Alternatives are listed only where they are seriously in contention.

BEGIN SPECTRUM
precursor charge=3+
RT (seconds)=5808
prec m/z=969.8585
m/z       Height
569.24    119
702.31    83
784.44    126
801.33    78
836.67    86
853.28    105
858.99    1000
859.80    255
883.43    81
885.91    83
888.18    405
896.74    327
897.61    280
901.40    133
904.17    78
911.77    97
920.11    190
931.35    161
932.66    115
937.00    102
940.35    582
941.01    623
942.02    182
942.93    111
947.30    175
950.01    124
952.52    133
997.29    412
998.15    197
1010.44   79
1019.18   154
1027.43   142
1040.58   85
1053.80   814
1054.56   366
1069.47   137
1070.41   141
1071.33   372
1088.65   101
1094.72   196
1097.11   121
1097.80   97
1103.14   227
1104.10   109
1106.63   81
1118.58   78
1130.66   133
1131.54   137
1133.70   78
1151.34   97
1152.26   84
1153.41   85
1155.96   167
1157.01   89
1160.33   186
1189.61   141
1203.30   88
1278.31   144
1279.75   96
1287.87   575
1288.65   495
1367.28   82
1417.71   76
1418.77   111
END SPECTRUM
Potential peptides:
  SSASPTGNVLLSPLSVATALSALSLGAEHR at M+1 (prob. 90%)
PTMs: none
Molecular formula: C125H212N36O43
Share of listed intensity explained: 43%
Cleavages seen: 10 of 29
Residues whose order the peaks leave open: S1-S4, P5-G7, P13-L20, S21-L23, S24-L25, G26-R30
Fragment annotation:
- 569.24: y5
- 1040.58: y10
- 896.74: y18^2
- 940.35: y19^2
- 997.29: y20^2
- 1053.80: y21^2
- 1103.14: y22^2
- 1160.33: y23^2
- 1287.87: y26^2
- 858.99: y26^3
- 702.31: b8
- 801.33: b9
- 1027.43: b11
- 1069.47: b23^2
- 784.44: b9-NH3
- 1010.44: b11-NH3
- 888.18: y27^3 or y18-H2O^2

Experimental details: The proteins were cleaved with trypsin. The technique used to fragment the peptides was CID. Expect fragment mass errors of up to 0.5 m/z.